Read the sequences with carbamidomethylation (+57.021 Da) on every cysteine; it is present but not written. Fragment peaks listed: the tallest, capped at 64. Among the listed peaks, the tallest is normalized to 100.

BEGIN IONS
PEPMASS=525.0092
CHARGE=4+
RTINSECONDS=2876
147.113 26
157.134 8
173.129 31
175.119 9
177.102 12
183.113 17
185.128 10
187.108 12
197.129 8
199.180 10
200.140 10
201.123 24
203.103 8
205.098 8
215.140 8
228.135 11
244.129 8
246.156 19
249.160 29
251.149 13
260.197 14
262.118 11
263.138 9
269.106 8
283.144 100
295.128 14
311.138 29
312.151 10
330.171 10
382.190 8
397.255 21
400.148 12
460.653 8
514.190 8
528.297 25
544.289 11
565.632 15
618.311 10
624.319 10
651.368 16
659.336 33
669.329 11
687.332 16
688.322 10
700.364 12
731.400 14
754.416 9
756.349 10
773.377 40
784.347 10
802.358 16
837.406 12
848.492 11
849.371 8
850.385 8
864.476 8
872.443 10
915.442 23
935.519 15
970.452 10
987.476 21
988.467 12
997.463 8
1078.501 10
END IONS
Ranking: {"FYLNDKDTIDVNMMHIK": "confident, 99%"}
Elemental formula: C93H145N23O28S2 | Theoretical neutral mass: 2096.0071 Da | Intensity explained: 41% | Bonds covered: 11 of 16 | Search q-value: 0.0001 | Protein: Serpin domain-containing protein (PSYICH_LOCUS9422, A0A9P0D215) | Location: 248-264 | Order not shown by the fragments: F1-Y2, N4-T8
Explained peaks:
283.14  a(2)
773.38  y(6)
659.34  y(5)
311.14  b(2)
147.11  y(1)
528.30  y(4)
397.26  y(3)
987.48  y(8)
260.20  y(2)
400.15  internal MMH
837.41  y(14)++
330.17  y(5)++
970.45  y(8)-NH3
756.35  y(6)-NH3
872.44  y(7)
514.19  internal NMMH
382.19  b(6)-H2O++
997.46  b(8)

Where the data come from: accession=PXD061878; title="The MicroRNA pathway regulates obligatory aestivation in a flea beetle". Species: Psylliodes chrysocephalus. Proteins were cut into peptides with trypsin. MS2 spectra: HCD, acquired on Q Exactive.